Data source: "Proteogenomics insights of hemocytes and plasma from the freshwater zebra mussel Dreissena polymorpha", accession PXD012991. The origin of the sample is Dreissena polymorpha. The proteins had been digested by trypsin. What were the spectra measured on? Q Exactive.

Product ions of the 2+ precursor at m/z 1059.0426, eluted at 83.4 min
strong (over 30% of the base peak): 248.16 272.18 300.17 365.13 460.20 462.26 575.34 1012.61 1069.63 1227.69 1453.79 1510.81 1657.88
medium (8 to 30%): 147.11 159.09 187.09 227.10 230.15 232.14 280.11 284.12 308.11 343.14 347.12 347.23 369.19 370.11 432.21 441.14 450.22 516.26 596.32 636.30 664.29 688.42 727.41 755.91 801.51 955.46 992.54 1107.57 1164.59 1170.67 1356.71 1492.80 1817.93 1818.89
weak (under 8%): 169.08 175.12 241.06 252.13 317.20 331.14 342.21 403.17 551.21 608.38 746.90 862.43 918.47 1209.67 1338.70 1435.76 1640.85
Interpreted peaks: 300.17 is b2 | 1510.81 is y15 | 1453.79 is y14 | 460.20 is b3 | 1069.63 is y10 | 1227.69 is y12 | 462.26 is y4 | 272.18 is a2 | 365.13 is internal C(cam)FG | 1657.88 is y16 | 248.16 is y2 | 575.34 is y5 | 1012.61 is y9 | 688.42 is y6 | 280.11 is internal C(cam)F-CO | 1170.67 is y11 | 159.09 is immonium W | 347.12 is internal WC(cam) | 284.12 is internal GPE | 347.23 is y3 | 308.11 is internal C(cam)F | 227.10 is internal PE | 147.11 is y1 | 1492.80 is y15-H2O | 1817.93 is y17 | 801.51 is y7 | 727.41 is y14²⁺ | 664.29 is b5 | 636.30 is a5 | 432.21 is a3 | 755.91 is y15²⁺ | 230.15 is y2-H2O | 1209.67 is y12-H2O | 746.90 is y15-H2O²⁺ | 551.21 is internal WC(cam)FG | 1640.85 is y16-NH3
Top candidate: IWC(cam)FGPEGTGPNLLIDVTK
Confidence in the match: 0.99
Modifications: carbamidomethylation on C3
Precursor mass error: +2.0 ppm
Protein: Tr-type G domain-containing protein (DPMN_107685, A0A9D4K7C8)
Location: 643-661